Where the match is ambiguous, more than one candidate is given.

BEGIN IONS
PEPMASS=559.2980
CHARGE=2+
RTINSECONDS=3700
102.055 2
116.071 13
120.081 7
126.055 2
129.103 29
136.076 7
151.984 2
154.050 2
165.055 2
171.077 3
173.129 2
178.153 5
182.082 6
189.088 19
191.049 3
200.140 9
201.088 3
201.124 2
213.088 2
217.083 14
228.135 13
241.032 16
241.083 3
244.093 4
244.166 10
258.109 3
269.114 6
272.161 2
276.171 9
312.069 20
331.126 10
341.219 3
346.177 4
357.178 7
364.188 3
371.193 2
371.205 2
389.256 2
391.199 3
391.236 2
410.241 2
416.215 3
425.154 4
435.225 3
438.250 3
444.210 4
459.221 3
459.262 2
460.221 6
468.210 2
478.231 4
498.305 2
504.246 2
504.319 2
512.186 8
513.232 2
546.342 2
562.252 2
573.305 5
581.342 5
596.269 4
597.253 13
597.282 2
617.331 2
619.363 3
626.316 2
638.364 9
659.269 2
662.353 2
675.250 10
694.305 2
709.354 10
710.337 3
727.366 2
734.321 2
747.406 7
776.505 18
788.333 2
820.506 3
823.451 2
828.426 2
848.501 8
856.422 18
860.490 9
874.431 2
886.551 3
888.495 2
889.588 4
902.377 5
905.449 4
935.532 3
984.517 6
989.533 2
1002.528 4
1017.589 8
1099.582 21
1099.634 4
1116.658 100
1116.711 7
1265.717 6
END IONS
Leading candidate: QELNELFKP
Match confidence: secure
Mods: none; Monoisotopic mass: 1116.5815 Da; Explained intensity: 20%; Backbone bonds with an ion: 7 of 8; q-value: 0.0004; From protein: Zinc finger CCCH domain-containing protein 15 (ZC3H15, Q8WU90); Neutral mass: 1116.581 Da; Stretches of unproven order: N4-E5
Assigned peaks:
m/z 856.422: b7-18
m/z 597.253: b5-17
m/z 116.071: y1
m/z 709.354: b6-18
m/z 244.166: y2
m/z 860.490: y7
m/z 120.081: imm F
m/z 747.406: y6
m/z 984.517: b8-18
m/z 1002.528: b8
m/z 596.269: b5-18
m/z 258.109: b2
m/z 710.337: b6-17
m/z 241.083: b2-17
m/z 989.533: y8
m/z 102.055: imm E
m/z 468.210: b4-17
m/z 391.236: y3
m/z 504.319: y4
m/z 727.366: b6
m/z 371.193: b3
m/z 874.431: b7
Probable second peptide in the scan: RVDPIGPLSY (2+, m/z 558.81): y1 182.082, y2 269.114, b3 371.205, b5 581.342, b6 638.364, b8 848.501, b9 935.532

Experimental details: Species: Homo sapiens. Conditions of this sample: strain: HCT116; material: colon cancer cells. Protease: none. Data were collected on Orbitrap Fusion Lumos.